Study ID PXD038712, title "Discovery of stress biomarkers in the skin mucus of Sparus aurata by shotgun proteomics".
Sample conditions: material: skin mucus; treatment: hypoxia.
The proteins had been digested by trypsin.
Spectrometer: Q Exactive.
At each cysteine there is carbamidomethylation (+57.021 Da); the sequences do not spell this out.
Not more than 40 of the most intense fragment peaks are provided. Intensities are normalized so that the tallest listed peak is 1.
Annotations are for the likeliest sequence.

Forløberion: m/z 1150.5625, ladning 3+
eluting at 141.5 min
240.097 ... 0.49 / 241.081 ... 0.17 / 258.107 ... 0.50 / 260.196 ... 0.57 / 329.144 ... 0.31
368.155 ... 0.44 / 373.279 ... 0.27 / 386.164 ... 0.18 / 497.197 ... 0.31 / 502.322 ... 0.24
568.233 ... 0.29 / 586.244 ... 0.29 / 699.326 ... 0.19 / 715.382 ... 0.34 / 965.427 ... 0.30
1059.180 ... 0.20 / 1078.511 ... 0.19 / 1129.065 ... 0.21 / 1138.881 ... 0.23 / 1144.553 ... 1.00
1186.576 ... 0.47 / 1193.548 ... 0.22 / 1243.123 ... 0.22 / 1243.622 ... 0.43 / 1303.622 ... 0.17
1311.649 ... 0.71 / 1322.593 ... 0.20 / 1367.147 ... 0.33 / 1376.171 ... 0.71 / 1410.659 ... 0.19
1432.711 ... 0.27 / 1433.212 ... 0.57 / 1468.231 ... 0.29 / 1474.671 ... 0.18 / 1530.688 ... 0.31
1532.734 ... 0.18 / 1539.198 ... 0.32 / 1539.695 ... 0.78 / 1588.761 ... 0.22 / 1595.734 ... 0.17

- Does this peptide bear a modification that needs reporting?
  No reportable modification.

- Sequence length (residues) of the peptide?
  Peptide length = 29 residues.

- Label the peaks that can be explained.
  - 240.097: b2-H2O
- 241.081: b2-NH3
- 258.107: b2
- 260.196: y2
- 329.144: int(QEA)
- 368.155: b3-H2O
- 373.279: y3
- 386.164: b3
- 497.197: b4-H2O
- 502.322: y4
- 568.233: b5-H2O
- 586.244: b5
- 699.326: b6
- 715.382: y12^2
- 965.427: b8
- 1078.511: b9
- 1129.065: y19^2
- 1144.553: p-H2O^3
- 1186.576: y20^2
- 1193.548: b10
- 1243.123: y21^2
- 1243.622: y21^2 13C
- 1311.649: y22^2
- 1376.171: y23^2
- 1432.711: y24^2
- 1433.212: y24^2 13C
- 1468.231: y25^2
- 1474.671: b25^2
- 1530.688: b26-NH3^2
- 1539.198: b26^2
- 1539.695: b26^2 13C
- 1595.734: b27^2

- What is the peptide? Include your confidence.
    EQQEAIEHIDEVQNEIDRLNEQASEEILK | near certain

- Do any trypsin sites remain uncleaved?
  1 (after R18).